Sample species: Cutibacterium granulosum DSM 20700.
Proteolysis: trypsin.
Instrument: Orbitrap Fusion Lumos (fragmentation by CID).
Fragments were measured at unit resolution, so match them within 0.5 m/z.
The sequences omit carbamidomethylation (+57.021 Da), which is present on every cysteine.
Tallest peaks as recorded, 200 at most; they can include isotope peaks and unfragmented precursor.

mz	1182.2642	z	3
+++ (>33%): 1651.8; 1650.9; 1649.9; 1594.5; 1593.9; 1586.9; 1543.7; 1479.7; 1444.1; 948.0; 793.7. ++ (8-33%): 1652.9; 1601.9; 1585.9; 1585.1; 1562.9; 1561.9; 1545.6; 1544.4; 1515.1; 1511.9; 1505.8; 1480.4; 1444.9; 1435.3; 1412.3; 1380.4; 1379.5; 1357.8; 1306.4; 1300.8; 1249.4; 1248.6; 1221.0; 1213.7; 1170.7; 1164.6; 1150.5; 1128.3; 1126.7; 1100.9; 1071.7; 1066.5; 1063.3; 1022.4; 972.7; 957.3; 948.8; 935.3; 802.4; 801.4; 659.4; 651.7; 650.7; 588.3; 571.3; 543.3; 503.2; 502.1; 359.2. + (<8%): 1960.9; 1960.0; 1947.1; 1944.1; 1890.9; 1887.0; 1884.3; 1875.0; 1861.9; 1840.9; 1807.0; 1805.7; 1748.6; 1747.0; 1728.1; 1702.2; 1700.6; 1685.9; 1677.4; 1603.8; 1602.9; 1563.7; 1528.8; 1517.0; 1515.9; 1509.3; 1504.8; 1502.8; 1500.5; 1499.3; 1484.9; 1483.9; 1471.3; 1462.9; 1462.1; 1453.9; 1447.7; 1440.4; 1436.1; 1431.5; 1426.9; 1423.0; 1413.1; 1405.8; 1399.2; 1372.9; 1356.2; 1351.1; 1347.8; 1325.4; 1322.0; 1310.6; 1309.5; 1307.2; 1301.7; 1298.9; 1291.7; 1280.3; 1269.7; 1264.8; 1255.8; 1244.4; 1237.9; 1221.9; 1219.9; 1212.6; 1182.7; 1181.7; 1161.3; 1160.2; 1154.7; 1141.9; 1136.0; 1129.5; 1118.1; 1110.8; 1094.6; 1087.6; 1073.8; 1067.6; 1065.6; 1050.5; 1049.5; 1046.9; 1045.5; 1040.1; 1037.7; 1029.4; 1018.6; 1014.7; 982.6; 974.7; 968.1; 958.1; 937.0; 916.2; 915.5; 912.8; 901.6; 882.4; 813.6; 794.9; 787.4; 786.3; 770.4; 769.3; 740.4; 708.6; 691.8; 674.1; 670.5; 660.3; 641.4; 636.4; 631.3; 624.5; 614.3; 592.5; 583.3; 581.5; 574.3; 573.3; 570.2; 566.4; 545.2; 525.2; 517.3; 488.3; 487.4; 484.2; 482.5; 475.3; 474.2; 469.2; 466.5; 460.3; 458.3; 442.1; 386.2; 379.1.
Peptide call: NMITGAAQM(ox)DGAILVVAATDGPMPQTHEHVLLAR, confident, 99%
Formula: C151H250N44O48S3
Theoretical neutral mass: 3543.7636 Da
Neutral mass: 3543.771 Da
Fragment ions: 708.6 (y6) | 974.7 (y8) | 1300.8 (y11) | 1528.8 (y13) | 1585.9 (y14) | 793.7 (y14++) | 1944.1 (y18) | 972.7 (y18++) | 1022.4 (y19++) | 1071.7 (y20++) | 1128.3 (y21++) | 1248.6 (y24++) | 1306.4 (y25++) | 1444.1 (y27++) | 1479.7 (y28++) | 1515.1 (y29++) | 1543.7 (y30++) | 460.3 (b4) | 517.3 (b5) | 588.3 (b6) | 659.4 (b7) | 1049.5 (b10) | 1502.8 (b15) | 1601.9 (b16) | 1960.0 (b20) | 1511.9 (y13-NH3) | 1505.8 (y29-H2O++) | 359.2 (y3 or b3) | 571.3 (y5 or b6-NH3) | 1100.9 (y32+++ or b32+++) | 1593.9 (y31++ or b31++) | 1649.9 (y32++ or b32++) | 660.3 (b7 isotope) | 1050.5 (b10 isotope) | 1301.7 (y11 isotope) | 1586.9 (y14 isotope) | 1602.9 (b16 isotope)